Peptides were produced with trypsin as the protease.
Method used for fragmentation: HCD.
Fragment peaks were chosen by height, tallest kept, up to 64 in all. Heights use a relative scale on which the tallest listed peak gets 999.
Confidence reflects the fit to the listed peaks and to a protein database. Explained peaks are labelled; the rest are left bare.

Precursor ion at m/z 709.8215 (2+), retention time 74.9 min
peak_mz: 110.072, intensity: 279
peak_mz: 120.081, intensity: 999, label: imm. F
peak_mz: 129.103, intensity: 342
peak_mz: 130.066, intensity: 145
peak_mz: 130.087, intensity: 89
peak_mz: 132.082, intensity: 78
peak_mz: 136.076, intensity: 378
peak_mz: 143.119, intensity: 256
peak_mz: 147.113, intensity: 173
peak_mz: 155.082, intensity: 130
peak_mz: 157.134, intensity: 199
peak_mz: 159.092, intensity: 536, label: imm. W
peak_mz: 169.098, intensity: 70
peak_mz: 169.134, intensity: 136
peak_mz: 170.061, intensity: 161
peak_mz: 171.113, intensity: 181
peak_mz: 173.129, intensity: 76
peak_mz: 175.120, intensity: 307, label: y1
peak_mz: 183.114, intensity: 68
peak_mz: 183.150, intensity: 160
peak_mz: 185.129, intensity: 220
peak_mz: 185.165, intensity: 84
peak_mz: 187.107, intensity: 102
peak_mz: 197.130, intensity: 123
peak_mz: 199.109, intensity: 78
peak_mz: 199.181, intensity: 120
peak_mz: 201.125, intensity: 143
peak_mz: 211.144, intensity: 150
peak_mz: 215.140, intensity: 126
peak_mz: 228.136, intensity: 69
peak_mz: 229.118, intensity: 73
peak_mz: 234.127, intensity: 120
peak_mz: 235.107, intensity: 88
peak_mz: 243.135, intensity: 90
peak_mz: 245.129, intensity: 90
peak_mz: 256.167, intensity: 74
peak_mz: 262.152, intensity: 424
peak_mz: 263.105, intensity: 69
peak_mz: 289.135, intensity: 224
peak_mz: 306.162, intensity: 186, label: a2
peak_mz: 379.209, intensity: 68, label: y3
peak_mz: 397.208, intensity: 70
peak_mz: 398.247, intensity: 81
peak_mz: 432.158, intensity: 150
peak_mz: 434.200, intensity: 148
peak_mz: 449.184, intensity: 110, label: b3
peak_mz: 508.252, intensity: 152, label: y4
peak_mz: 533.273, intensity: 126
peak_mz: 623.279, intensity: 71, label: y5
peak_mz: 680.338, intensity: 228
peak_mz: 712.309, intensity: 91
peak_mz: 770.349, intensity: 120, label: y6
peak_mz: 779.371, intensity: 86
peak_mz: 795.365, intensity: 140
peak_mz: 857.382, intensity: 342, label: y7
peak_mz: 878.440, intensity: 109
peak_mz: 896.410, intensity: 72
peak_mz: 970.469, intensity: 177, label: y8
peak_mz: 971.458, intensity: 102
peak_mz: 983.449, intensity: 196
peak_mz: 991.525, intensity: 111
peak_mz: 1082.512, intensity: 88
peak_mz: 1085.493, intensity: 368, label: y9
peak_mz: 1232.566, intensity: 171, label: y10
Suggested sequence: WFDISFDEFGR 99%
Chemical formula: C68H87N15O19 | Precursor mass error: -1.3 ppm | Share of listed intensity explained: 33% | Cleavages seen: 9 of 10 | Order not shown by the fragments: F9-G10
Likely also present: GILGFTEDDVVSTDFVGDSR (3+, m/z 710.34): b2 171.11, y2 262.15, y4 434.20, y5 533.27, y6 680.34, y7 795.37, y8 896.41, y9 983.45, y10 1082.51